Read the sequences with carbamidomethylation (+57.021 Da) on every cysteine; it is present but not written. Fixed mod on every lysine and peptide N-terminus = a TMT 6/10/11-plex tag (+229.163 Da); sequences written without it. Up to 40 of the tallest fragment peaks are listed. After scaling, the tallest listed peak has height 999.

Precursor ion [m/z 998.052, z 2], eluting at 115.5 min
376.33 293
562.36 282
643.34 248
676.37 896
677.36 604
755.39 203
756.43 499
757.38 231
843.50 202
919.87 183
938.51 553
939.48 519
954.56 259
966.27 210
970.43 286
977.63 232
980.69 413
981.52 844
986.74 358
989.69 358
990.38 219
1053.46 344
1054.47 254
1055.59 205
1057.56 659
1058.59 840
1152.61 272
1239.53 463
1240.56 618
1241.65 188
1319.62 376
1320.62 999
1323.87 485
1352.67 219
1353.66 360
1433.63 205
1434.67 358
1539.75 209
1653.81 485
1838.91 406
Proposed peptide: LNWLSVDFN(+0.98)NWK, very likely
Formula: C89[13C]8H141N19[15N]2O24
Calculated mass: 1994.0667 Da
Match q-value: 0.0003
Protein match: Prostaglandin E synthase 3 (PTGES3, Q15185)
Protein positions: 96-107
Organism: Homo sapiens
Stretches of unproven order: L1-W3, F8-N9
Fragment matches: 376.33 is y1+, 562.36 is y2+, 643.34 is b3+, 676.37 is y3+, 756.43 is b4+, 757.38 is b4+ M+1, 843.50 is b5+, 938.51 is y5+, 1053.46 is y6+, 1054.47 is y6+ M+1, 1057.56 is b7+, 1152.61 is y7+, 1239.53 is y8+, 1319.62 is b9+, 1352.67 is y9+, 1433.63 is b10+

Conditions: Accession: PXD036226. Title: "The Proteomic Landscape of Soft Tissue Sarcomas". In terms of species, the sample is from Homo sapiens. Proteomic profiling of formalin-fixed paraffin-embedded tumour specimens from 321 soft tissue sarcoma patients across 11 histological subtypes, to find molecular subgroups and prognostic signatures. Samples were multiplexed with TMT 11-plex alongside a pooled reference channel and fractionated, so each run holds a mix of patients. Experimental condition: material: formalin-fixed paraffin-embedded tumour tissue; clinical group: soft tissue sarcoma; mixed: 10 sarcoma patient samples plus pooled reference; fraction: high-pH fraction 05. The protease used was trypsin. For these measurements the instrument was Orbitrap Fusion Lumos and fragmentation was done by CID. Expect fragment mass errors of up to 0.5 m/z.